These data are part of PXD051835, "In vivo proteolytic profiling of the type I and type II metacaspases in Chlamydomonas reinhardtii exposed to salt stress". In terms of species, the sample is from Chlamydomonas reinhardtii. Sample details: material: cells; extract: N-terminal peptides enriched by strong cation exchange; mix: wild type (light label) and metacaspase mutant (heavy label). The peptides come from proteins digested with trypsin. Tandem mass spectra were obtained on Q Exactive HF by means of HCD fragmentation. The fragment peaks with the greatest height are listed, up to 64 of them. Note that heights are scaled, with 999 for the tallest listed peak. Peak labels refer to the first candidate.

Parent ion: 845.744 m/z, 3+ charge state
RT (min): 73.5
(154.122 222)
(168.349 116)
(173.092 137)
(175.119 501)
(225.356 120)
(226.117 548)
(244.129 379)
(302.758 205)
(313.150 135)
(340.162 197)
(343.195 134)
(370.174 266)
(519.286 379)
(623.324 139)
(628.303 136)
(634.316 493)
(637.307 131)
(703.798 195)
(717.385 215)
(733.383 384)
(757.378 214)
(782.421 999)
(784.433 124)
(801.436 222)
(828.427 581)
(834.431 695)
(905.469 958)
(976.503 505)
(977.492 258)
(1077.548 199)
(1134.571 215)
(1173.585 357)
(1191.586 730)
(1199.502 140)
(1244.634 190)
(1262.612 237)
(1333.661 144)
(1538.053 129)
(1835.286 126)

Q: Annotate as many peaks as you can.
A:
y1 175.119
y5 519.286
y6 634.316
y7 733.383
y8 834.431
y9 905.469
y10 976.503
y11 1077.548
y12 1134.571
y13 1191.586
y14 1262.612
y15 1333.661
b2 173.092
b3 244.129
b4 343.195
y13-18 1173.585
y14-18 1244.634
b3-18 226.117
internal-SGPA 313.150

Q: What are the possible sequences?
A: ATAVSGPAASGSSSAAAGGTAATVDTATAR, probability 99%

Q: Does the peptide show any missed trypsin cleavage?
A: The peptide contains none.

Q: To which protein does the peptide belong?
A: Peptidase S54 rhomboid domain-containing protein (CHLRE_01g044450v5, A0A2K3E7M0), residues 82 to 111.

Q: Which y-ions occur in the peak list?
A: y1, y5, y6, y7, y8, y9, y10, y11, y12, y13, y14 and y15.